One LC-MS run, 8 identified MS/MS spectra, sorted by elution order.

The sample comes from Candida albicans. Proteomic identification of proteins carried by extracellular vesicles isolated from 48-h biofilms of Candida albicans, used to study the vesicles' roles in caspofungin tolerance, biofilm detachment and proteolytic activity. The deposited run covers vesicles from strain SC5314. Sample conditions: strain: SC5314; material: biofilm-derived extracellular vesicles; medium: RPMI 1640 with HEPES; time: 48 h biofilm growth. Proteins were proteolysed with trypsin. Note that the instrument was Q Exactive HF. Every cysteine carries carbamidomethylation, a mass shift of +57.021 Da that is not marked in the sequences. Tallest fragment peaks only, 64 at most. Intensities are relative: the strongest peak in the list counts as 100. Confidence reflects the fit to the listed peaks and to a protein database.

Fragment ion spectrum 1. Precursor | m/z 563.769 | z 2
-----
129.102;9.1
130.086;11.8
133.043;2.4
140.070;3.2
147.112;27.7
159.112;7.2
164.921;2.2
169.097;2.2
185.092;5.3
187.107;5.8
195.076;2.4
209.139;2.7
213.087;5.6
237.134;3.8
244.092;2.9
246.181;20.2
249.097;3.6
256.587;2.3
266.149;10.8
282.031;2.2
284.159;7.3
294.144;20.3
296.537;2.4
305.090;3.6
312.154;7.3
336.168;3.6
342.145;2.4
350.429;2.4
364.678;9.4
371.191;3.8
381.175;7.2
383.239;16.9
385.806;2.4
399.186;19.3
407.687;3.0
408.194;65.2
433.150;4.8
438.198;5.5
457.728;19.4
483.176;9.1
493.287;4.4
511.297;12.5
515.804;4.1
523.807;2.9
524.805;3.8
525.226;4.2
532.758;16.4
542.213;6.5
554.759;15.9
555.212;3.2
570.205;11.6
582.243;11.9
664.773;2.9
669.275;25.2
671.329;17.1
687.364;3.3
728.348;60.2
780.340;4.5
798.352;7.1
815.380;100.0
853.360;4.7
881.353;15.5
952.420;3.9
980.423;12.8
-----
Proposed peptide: (-17.03)-QTVSGCQHVK
Certainty: 99%
Formula: C46H75N15O16S
Monoisotopic mass: 1125.5237 Da
Neutral mass: 1125.523 Da
Stretches of unproven order: Q1-T2
Explained peaks: [(147.112, "y1+"), (246.181, "y2+"), (383.239, "y3+"), (511.297, "y4+"), (671.329, "y5+"), (336.168, "y5++"), (728.348, "y6+"), (364.678, "y6++"), (815.380, "y7+"), (408.194, "y7++"), (457.728, "y8++"), (213.087, "b2+"), (312.154, "b3+"), (399.186, "b4+"), (881.353, "b8+"), (980.423, "b9+"), (129.102, "y1-H2O+"), (130.086, "y1-NH3+"), (493.287, "y4-H2O+"), (798.352, "y7-NH3+"), (195.076, "b2-H2O+"), (294.144, "b3-H2O+"), (381.175, "b4-H2O+"), (438.198, "b5-H2O+"), (185.092, "a2+"), (284.159, "a3+"), (371.191, "a4+"), (853.360, "a8+"), (554.759, "p-H2O++"), (159.112, "int(VS-CO)"), (169.097, "int(VS-H2O)"), (187.107, "int(VS)"), (209.139, "int(HV-CO)"), (237.134, "int(HV)"), (305.090, "int(SGC)"), (433.150, "int(SGCQ)"), (483.176, "int(GCQH)"), (525.226, "int(CQHV)"), (133.043, "immonium C(cam)")]

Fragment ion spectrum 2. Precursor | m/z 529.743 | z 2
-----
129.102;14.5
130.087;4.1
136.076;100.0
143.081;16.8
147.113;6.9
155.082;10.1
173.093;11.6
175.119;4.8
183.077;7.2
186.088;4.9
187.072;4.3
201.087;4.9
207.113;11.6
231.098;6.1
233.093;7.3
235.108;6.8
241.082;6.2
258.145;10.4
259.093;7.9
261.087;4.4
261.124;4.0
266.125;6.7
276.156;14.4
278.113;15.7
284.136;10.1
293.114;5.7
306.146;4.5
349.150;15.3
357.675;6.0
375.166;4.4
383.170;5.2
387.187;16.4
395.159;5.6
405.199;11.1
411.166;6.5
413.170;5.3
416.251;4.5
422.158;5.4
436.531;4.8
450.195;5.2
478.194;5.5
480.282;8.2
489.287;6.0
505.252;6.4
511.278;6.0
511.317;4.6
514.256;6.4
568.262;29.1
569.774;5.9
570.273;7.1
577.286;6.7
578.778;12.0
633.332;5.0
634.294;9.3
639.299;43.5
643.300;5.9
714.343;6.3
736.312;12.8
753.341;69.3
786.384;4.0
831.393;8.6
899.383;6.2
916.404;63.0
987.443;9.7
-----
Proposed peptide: AAYNAYEEK
Certainty: 99%
Formula: C47H67N11O17
Monoisotopic mass: 1057.4716 Da
Neutral mass: 1057.471 Da
Stretches of unproven order: none
Explained peaks: [(147.113, "y1+"), (276.156, "y2+"), (405.199, "y3+"), (568.262, "y4+"), (639.299, "y5+"), (753.341, "y6+"), (916.404, "y7+"), (987.443, "y8+"), (143.081, "b2+"), (306.146, "b3+"), (129.102, "y1-H2O+"), (130.087, "y1-NH3+"), (258.145, "y2-H2O+"), (387.187, "y3-H2O+"), (736.312, "y6-NH3+"), (899.383, "y7-NH3+"), (450.195, "y7-NH3++"), (186.088, "int(NA)"), (207.113, "int(AY-CO)"), (231.098, "int(EE-CO)"), (235.108, "int(AY)"), (241.082, "int(EE-H2O)"), (259.093, "int(EE)"), (278.113, "int(YN)"), (293.114, "int(YE)"), (349.150, "int(AYN)"), (422.158, "int(YEE)"), (478.194, "int(NAYE)"), (136.076, "immonium Y")]

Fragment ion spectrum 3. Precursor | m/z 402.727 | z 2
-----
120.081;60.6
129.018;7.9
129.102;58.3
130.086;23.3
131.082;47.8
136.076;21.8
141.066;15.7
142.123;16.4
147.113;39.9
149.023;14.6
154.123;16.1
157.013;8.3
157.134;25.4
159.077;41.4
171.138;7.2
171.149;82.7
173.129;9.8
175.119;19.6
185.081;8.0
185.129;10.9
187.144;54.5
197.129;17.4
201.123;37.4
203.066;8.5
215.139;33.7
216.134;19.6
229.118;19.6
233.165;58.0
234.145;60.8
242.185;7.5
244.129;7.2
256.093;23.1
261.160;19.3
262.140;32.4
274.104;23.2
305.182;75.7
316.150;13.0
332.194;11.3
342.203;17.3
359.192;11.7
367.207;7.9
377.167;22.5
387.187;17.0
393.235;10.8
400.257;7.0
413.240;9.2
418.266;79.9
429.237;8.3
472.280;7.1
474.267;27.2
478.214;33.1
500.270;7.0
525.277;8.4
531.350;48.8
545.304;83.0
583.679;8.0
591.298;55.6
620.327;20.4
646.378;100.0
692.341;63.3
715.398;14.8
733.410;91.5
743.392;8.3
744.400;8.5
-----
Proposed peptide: ASDILASK
Certainty: 99%
Formula: C34H61N9O13
Monoisotopic mass: 803.4389 Da
Neutral mass: 803.439 Da
Stretches of unproven order: none
Explained peaks: [(147.113, "y1+"), (234.145, "y2+"), (305.182, "y3+"), (418.266, "y4+"), (531.350, "y5+"), (646.378, "y6+"), (733.410, "y7+"), (367.207, "y7++"), (159.077, "b2+"), (274.104, "b3+"), (387.187, "b4+"), (500.270, "b5+"), (129.102, "y1-H2O+"), (130.086, "y1-NH3+"), (216.134, "y2-H2O+"), (400.257, "y4-H2O+"), (201.123, "y4-NH3++"), (715.398, "y7-H2O+"), (141.066, "b2-H2O+"), (256.093, "b3-H2O+"), (131.082, "a2+"), (359.192, "a4+"), (472.280, "a5+"), (157.134, "int(LA-CO)"), (185.129, "int(LA)"), (203.066, "int(SD)"), (229.118, "int(DI)"), (316.150, "int(SDI)"), (342.203, "int(DIL)"), (413.240, "int(DILA)"), (429.237, "int(SDIL)")]

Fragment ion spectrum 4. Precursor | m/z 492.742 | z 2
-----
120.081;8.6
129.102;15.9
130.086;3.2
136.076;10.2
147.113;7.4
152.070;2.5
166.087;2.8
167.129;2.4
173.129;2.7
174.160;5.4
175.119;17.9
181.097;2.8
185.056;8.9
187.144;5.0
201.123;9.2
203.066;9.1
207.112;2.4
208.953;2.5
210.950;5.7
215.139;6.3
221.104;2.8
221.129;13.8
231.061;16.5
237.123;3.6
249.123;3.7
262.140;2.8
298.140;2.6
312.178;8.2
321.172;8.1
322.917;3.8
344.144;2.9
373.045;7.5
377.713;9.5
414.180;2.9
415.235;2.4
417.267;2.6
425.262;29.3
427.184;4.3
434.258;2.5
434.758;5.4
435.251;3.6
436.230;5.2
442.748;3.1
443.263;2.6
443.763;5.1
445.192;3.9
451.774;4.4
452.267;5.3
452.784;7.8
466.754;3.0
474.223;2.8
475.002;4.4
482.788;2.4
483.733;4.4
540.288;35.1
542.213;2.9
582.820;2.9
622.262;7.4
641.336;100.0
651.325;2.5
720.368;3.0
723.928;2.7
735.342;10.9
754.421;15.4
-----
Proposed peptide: DDITDIHR
Certainty: 99%
Formula: C40H65N13O16
Monoisotopic mass: 983.4672 Da
Neutral mass: 983.469 Da
Stretches of unproven order: none
Explained peaks: [(175.119, "y1+"), (312.178, "y2+"), (425.262, "y3+"), (540.288, "y4+"), (641.336, "y5+"), (321.172, "y5++"), (754.421, "y6+"), (377.713, "y6++"), (231.061, "b2+"), (344.144, "b3+"), (445.192, "b4+"), (427.184, "b4-H2O+"), (542.213, "b5-H2O+"), (203.066, "a2+"), (483.733, "p-H2O++"), (187.144, "int(IT-CO)"), (215.139, "int(IT)")]

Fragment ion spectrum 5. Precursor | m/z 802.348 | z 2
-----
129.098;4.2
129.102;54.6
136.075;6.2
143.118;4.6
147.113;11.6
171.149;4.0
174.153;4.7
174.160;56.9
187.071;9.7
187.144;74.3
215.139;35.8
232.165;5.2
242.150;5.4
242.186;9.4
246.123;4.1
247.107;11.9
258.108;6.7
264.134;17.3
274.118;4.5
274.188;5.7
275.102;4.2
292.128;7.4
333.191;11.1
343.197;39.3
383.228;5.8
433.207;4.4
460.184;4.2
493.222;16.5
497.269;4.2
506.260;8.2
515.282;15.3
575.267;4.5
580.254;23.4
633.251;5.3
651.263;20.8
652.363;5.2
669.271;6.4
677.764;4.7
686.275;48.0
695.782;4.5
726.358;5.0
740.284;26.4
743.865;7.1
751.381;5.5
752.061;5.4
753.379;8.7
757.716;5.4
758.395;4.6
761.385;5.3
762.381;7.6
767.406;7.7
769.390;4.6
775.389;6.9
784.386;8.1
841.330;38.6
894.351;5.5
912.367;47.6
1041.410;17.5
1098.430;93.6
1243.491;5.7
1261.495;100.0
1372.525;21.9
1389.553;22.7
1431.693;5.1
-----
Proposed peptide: TLQYGEATCSCWK
Certainty: 99%
Formula: C68H102N18O23S2
Monoisotopic mass: 1602.6807 Da
Neutral mass: 1602.681 Da
Stretches of unproven order: T1-L2
Explained peaks: [(147.113, "y1+"), (333.191, "y2+"), (493.222, "y3+"), (580.254, "y4+"), (740.284, "y5+"), (841.330, "y6+"), (912.367, "y7+"), (1041.410, "y8+"), (1098.430, "y9+"), (1261.495, "y10+"), (1389.553, "y11+"), (215.139, "b2+"), (343.197, "b3+"), (506.260, "b4+"), (129.102, "y1-H2O+"), (894.351, "y7-H2O+"), (1243.491, "y10-H2O+"), (1372.525, "y11-NH3+"), (686.275, "y11-H2O++"), (187.144, "a2+"), (187.071, "int(GE)"), (242.150, "int(LQ)"), (258.108, "int(GEA)"), (264.134, "int(QY-CO)"), (292.128, "int(QY)"), (136.075, "immonium Y")]

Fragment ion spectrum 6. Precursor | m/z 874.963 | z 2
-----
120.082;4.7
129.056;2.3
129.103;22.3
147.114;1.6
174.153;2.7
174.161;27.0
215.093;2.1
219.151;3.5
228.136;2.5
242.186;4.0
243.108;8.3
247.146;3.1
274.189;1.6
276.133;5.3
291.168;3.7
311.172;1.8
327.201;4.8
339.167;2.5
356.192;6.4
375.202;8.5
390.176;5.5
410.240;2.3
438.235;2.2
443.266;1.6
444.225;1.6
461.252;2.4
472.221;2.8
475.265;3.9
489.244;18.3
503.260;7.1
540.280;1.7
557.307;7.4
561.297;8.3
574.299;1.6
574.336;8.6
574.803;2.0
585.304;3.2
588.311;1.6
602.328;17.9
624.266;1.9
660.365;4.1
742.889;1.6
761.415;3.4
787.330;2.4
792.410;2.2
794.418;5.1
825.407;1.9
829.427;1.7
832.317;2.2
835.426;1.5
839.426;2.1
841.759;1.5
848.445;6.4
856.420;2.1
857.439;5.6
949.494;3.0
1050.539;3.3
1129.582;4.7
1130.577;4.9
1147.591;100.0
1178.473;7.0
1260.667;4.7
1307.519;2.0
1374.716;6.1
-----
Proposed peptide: VFQNIPTTSTVGNVSGK
Certainty: 99%
Formula: C76H125N21O26
Monoisotopic mass: 1747.9105 Da
Neutral mass: 1747.911 Da
Stretches of unproven order: V1-F2, G12-V14, S15-G16
Explained peaks: [(147.114, "y1+"), (291.168, "y3+"), (561.297, "y6+"), (660.365, "y7+"), (761.415, "y8+"), (848.445, "y9+"), (949.494, "y10+"), (1050.539, "y11+"), (1147.591, "y12+"), (574.299, "y12++"), (1260.667, "y13+"), (1374.716, "y14+"), (247.146, "b2+"), (375.202, "b3+"), (489.244, "b4+"), (602.328, "b5+"), (129.103, "y1-H2O+"), (1129.582, "y12-H2O+"), (742.889, "y15-H2O++"), (472.221, "b4-NH3+"), (585.304, "b5-NH3+"), (219.151, "a2+"), (461.252, "a4+"), (574.336, "a5+"), (228.136, "int(NI)"), (243.108, "int(QN)"), (276.133, "int(FQ)"), (356.192, "int(QNI)"), (390.176, "int(FQN)"), (503.260, "int(FQNI)"), (120.082, "immonium F"), (574.803, "y12++ isotope"), (1130.577, "y12-H2O+ isotope")]

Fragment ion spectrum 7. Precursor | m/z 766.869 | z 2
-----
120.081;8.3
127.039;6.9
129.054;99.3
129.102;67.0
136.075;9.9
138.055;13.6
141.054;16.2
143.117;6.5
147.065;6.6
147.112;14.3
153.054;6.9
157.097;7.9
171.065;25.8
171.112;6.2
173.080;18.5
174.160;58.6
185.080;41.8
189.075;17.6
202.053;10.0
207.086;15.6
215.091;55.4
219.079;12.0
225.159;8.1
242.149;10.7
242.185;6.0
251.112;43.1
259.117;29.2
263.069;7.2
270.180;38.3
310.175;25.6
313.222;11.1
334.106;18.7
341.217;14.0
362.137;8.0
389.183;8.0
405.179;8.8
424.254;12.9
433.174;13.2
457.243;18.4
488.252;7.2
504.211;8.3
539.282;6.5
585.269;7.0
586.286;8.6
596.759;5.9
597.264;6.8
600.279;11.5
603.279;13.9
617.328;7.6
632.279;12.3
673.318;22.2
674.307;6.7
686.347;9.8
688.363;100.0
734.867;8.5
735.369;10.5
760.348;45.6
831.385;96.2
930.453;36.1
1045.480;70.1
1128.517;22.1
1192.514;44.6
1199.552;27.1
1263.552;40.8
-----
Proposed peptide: VGIAM(+15.99)DVASSEFYK
Certainty: 99%
Formula: C68H105N15O23S
Monoisotopic mass: 1531.7228 Da
Neutral mass: 1531.723 Da
Stretches of unproven order: V1-G2
Explained peaks: [(147.112, "y1+"), (310.175, "y2+"), (457.243, "y3+"), (586.286, "y4+"), (673.318, "y5+"), (760.348, "y6+"), (831.385, "y7+"), (930.453, "y8+"), (1045.480, "y9+"), (1192.514, "y10+"), (596.759, "y10++"), (1263.552, "y11+"), (632.279, "y11++"), (157.097, "b2+"), (270.180, "b3+"), (341.217, "b4+"), (488.252, "b5+"), (603.279, "b6+"), (1128.517, "y10-CH4SO+"), (1199.552, "y11-CH4SO+"), (600.279, "y11-CH4SO++"), (424.254, "b5-CH4SO+"), (539.282, "b6-CH4SO+"), (585.269, "b6-H2O+"), (129.102, "a2+"), (242.185, "a3+"), (313.222, "a4+"), (734.867, "p-CH4SO++"), (143.117, "int(GI-CO)"), (171.112, "int(GI)"), (219.079, "int(AM(+15.99))"), (242.149, "int(GIA)"), (263.069, "int(M(+15.99)D)"), (334.106, "int(AM(+15.99)D)"), (362.137, "int(M(+15.99)DV)"), (389.183, "int(GIAM(+15.99))"), (433.174, "int(AM(+15.99)DV)"), (120.081, "immonium F"), (136.075, "immonium Y"), (597.264, "y10++ isotope"), (735.369, "p-CH4SO++ isotope")]

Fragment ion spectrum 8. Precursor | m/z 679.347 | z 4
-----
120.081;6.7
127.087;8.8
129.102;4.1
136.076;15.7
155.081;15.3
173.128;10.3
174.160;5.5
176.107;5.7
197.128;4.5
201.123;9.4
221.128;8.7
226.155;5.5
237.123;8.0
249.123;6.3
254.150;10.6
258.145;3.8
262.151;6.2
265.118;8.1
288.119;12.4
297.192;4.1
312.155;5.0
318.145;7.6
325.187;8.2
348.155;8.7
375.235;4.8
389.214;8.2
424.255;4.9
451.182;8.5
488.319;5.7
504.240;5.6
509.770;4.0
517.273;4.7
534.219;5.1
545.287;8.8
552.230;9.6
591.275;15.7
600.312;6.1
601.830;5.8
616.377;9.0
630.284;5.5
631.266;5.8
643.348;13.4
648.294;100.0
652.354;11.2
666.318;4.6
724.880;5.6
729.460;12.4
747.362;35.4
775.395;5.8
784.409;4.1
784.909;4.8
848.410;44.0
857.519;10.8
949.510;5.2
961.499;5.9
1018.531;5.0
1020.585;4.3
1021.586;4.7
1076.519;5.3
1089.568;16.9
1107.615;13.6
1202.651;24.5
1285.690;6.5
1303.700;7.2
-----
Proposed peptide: GPVAVTLHNEAITYTADITVGSDNQK
Certainty: 99%
Formula: C117H188N32O42
Monoisotopic mass: 2713.3559 Da
Neutral mass: 2713.359 Da
Stretches of unproven order: G1-P2, T6-E10, Y14-T15, N24-K26
Explained peaks: [(389.214, "y3+"), (504.240, "y4+"), (591.275, "y5+"), (648.294, "y6+"), (747.362, "y7+"), (848.410, "y8+"), (961.499, "y9+"), (1076.519, "y10+"), (155.081, "b2+"), (254.150, "b3+"), (325.187, "b4+"), (424.255, "b5+"), (1018.531, "b10+"), (509.770, "b10++"), (1089.568, "b11+"), (545.287, "b11++"), (1202.651, "b12+"), (601.830, "b12++"), (1303.700, "b13+"), (652.354, "b13++"), (784.409, "b15++"), (129.102, "y1-H2O+"), (258.145, "y2-NH3+"), (630.284, "y6-H2O+"), (631.266, "y6-NH3+"), (1285.690, "b13-H2O+"), (643.348, "b13-H2O++"), (724.880, "b14-H2O++"), (127.087, "a2+"), (226.155, "a3+"), (297.192, "a4+"), (173.128, "int(VT-CO)"), (197.128, "int(PV)"), (201.123, "int(VT)"), (237.123, "int(TY-CO)"), (265.118, "int(TY)"), (288.119, "int(TAD)"), (451.182, "int(YTAD)"), (136.076, "immonium Y"), (784.909, "b15++ isotope")]
Probable co-eluting peptide: FTSYQLQLLSR [z=2] - b2+ 249.123, y2+ 262.151, y3+ 375.235, y4+ 488.319, y5+ 616.377, y6+ 729.460, y7+ 857.519, y8+ 1020.585, y9+ 1107.615